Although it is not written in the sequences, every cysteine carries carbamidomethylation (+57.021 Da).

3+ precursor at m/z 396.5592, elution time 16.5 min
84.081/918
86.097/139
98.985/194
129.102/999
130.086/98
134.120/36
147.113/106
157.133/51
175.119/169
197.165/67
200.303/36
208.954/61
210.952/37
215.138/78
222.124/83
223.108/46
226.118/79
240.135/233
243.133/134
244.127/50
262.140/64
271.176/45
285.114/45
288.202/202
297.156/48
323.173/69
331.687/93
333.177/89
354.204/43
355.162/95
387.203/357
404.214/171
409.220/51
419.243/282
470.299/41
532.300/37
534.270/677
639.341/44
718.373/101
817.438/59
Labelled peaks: y1 +K 147.113 | y2 +D 262.140 | y3 +A 333.177 | y4 +A 404.214 | y7 +ADK 718.373 | y8 +V 817.438 | y8++ 409.220 | b4 470.299 | y1-H2O 129.102 | y1-NH3 130.086 | y2-H2O 244.127 | b3-NH3 354.204 | b6-NH3 639.341 | b8-H2O++ 419.243 | internal-KAA 271.176 | immonium K-NH3 84.081 | immonium L/I 86.097
Suggested sequence: KLEVADKAADK
Estimated probability: 0.99
Alternative assignments: -
PTMs: none | Theoretical neutral mass: 1186.6558 Da | Intensity explained: 53% | Cleavages seen: 6 of 10 | From protein: Lipoprotein (BATR1942_02175, A0ABN3Z653) | Location: 85-95

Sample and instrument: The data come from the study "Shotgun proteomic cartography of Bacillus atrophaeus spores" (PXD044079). Sample from Bacillus atrophaeus ATCC 9372. Sample details: strain: ATCC 9372; material: spores; extract: SDS-PAGE single band, trypsin digest. Digestion: trypsin. The data come from Q Exactive HF.